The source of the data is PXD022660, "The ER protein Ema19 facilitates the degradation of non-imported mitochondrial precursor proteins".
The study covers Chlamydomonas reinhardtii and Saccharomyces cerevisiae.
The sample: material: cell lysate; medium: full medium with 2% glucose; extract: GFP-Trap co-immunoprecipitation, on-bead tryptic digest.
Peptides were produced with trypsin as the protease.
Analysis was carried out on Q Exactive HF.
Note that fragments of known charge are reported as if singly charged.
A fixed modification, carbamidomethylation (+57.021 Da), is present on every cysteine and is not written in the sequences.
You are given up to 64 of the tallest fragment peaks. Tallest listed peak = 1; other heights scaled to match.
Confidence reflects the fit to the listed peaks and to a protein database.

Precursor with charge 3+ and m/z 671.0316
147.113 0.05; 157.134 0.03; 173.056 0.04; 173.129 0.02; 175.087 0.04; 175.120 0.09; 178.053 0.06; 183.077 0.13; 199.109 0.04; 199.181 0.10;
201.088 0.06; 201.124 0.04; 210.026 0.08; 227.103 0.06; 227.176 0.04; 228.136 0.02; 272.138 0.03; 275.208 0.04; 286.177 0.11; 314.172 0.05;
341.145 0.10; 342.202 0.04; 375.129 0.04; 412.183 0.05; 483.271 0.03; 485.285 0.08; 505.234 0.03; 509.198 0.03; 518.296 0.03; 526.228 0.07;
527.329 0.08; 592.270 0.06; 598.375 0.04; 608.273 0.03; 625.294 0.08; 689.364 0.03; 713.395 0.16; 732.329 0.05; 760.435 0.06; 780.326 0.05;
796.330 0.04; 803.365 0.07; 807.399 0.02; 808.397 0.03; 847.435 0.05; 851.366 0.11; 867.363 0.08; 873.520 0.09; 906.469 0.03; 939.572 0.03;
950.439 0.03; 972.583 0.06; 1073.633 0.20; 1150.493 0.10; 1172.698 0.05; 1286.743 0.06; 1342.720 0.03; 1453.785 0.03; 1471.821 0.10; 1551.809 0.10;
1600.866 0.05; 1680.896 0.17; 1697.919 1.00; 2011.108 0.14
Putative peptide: (ac)-SAIPENANVTVLNKNEKK
Estimated probability: 0.99
Alternatives: none found
PTMs: acetylation on the N-terminus | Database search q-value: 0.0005 | Source protein: Nascent polypeptide-associated complex subunit alpha (EGD2, P38879) | Protein positions: 2-19 | Observed mass: 2010.073 Da
Peak assignments: 147.11 y1+, 173.13 internal VT-CO, 183.08 b2-H2O+, 199.11 internal PE-CO, 201.09 b2+, 201.12 internal VT, 227.10 internal PE, 228.14 internal LN, 275.21 y2+, 286.18 a3+, 314.17 b3+, 341.15 internal PEN, 412.18 internal PENA, 518.30 y4+, 526.23 internal PENAN, 625.29 internal PENANV, 760.44 y6+, 873.52 y7+, 972.58 y8+, 1073.63 y9+, 1172.70 y10+, 1286.74 y11+, 1471.82 y13+, 1600.87 y14+, 1680.90 y15-NH3+, 1697.92 y15+